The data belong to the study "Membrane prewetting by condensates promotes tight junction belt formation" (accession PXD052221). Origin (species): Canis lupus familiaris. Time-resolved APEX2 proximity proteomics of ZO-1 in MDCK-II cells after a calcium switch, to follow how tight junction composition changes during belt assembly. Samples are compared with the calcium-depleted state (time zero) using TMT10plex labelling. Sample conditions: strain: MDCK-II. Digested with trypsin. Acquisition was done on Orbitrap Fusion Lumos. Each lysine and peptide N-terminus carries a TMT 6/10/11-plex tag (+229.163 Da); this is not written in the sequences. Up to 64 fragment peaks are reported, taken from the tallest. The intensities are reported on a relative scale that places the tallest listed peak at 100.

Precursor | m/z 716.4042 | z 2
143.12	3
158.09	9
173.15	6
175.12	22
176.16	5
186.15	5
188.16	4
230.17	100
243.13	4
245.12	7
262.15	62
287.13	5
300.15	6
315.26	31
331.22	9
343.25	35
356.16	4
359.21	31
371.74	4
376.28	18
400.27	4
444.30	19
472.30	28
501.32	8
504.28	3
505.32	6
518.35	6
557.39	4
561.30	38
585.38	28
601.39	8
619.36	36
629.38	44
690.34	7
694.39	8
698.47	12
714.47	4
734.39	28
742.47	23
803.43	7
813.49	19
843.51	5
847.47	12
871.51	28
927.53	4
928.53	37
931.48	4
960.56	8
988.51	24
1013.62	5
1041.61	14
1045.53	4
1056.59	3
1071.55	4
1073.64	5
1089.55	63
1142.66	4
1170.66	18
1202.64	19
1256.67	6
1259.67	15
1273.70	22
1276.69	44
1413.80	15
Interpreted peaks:
175.12: y1+
262.15: y2+
504.28: y4+
561.30: y5+
690.34: y6+
803.43: y7+
931.48: y8+
988.51: y9+
1089.55: y10+
343.25: b1+
444.30: b2+
501.32: b3+
629.38: b4+
742.47: b5+
871.51: b6+
928.53: b7+
1041.61: b8+
1170.66: b9+
158.09: y1-NH3+
245.12: y2-NH3+
1071.55: y10-H2O+
315.26: a1+
601.39: a4+
714.47: a5+
843.51: a6+
1013.62: a8+
1142.66: a9+
243.13: LE internal
287.13: TGQ internal
300.15: LEG internal
230.17: intact tag
Peptide candidates:
1. ITGQLEGLESR: 0.99
Mods: only the fixed ones; Bonds covered: 10 of 10; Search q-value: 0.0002; Protein: Actin cross-linking family 7 (MACF1, A0A8C0TGK1); Neutral mass: 1430.794 Da